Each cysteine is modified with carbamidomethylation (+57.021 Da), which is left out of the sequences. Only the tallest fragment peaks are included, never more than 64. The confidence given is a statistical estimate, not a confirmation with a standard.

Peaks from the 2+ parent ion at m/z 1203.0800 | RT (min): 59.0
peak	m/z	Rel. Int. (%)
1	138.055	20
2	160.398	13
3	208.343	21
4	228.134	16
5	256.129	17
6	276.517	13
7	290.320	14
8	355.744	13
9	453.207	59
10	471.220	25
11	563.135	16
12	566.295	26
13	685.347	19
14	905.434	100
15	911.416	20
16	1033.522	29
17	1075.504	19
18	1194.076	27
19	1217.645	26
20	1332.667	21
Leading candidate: (fo)-QVQSLTCEVDALKGTNESLER [0.35]
Peak labels: a2 228.134; b2 256.129; b4-H2O 453.207; b4 471.220; b5-H2O 566.295; b6 685.347; y8 905.434; y9 1033.522; y19 2+ 1075.504; precursor-H2O 2+ 1194.076; y11 1217.645; y12 1332.667

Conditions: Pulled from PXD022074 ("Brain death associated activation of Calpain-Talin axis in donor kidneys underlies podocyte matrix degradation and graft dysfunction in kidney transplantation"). Organism of origin: Homo sapiens. Sample conditions: run type: fraction series; material: kidney cortex biopsy, pooled; fraction: gel slice 13. Peptides were generated by digestion with trypsin. Instrument used: Q Exactive HF.